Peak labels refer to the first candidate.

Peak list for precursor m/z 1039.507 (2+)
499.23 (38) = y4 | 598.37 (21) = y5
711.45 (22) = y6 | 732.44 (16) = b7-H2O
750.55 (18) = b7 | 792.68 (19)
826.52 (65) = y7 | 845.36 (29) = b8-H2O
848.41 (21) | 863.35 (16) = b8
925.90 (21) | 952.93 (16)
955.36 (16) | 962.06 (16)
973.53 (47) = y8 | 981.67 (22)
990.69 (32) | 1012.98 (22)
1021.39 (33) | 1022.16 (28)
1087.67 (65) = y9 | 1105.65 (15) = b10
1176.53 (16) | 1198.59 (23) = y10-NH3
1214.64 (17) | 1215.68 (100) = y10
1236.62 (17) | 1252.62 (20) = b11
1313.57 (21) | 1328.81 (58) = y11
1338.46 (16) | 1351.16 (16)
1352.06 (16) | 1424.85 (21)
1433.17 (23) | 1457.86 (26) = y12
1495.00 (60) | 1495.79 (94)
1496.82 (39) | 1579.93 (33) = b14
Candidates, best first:
  SLADSFELQNFDLVNAER(+10), uncertain
  SLADSFELQNFDIVNAER(+10), uncertain
The sequence fits with Ile and with Leu.
Measured neutral mass: 2076.999 Da

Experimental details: The sample is from Staphylococcus aureus subsp. aureus str. Newman. The sample: strain: Newman; material: cells; medium: chemically defined medium without methionine; treatment: methionine addition after methionine deprivation; dose: 10 mM methionine. Proteins were cut into peptides with trypsin. MS2 resolution: low (0.5 m/z tolerance).